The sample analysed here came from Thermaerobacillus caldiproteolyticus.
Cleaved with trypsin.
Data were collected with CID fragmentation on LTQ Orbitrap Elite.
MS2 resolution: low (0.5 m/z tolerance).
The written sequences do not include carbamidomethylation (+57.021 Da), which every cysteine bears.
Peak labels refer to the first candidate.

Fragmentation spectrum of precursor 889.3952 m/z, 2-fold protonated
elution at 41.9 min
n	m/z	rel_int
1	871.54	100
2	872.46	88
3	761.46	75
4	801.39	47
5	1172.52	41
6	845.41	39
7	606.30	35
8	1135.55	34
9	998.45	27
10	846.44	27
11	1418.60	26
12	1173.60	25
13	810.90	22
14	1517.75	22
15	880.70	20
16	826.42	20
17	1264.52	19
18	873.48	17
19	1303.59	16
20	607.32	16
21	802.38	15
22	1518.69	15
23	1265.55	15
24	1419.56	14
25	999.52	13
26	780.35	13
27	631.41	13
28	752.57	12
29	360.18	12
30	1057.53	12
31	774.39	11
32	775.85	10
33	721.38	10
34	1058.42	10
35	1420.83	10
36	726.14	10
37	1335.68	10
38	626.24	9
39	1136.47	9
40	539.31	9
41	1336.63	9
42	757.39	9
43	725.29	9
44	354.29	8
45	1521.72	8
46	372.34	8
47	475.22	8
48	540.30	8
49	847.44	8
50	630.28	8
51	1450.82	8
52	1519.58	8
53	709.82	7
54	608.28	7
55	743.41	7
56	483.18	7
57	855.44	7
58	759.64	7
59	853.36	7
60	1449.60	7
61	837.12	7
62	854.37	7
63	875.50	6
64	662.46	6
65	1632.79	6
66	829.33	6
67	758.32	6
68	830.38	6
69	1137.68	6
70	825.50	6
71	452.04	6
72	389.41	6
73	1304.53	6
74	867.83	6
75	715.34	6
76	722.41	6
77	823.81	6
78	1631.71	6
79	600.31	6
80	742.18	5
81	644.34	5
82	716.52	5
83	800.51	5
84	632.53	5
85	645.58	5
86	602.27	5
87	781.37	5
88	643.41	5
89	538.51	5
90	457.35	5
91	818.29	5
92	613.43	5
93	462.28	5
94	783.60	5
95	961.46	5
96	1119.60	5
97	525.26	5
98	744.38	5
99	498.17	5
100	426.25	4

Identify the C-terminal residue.
Lysine, written K.

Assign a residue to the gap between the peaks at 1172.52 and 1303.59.
The interval measures 131.07 and matches methionine (M), residue mass 131.04.

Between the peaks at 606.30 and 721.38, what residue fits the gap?
The step is 115.08; aspartate (D) has residue mass 115.03 and matches it.

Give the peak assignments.
ion	m/z
y_3 +VNK	360.18
y_4 +D	475.22
y_5 +M	606.30
y_6 +D	721.38
y_8 +NY	998.45
y_9 +H	1135.55
y_10 +E	1264.52
y_11 +A	1335.68
y_12 +N	1449.60
y_12^2	725.29
b_7	643.41
b_8 +H	780.35
b_10 +NY	1057.53
b_11 +D	1172.52
b_12 +M	1303.59
b_13 +D	1418.60
b_14 +V	1517.75
b_15 +N	1631.71
y_4-H2O	457.35
y_14-H2O^2	801.39
b_5-NH3	426.25
b_7-NH3	626.24
p-H2O^2	880.70
y_5 iso1	607.32
y_6 iso1	722.41
b_8 iso1	781.37
y_8 iso1	999.52
b_10 iso1	1058.42
y_9 iso1	1136.47
b_11 iso1	1173.60
y_10 iso1	1265.55
b_12 iso1	1304.53
y_11 iso1	1336.63
b_13 iso1	1419.56
b_14 iso1	1518.69
b_15 iso1	1632.79

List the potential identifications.
SAVANAEHNYDMDVNK
How sure: 0.99

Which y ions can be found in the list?
y3, y4, y5, y6, y8, y9, y10, y11 and y12.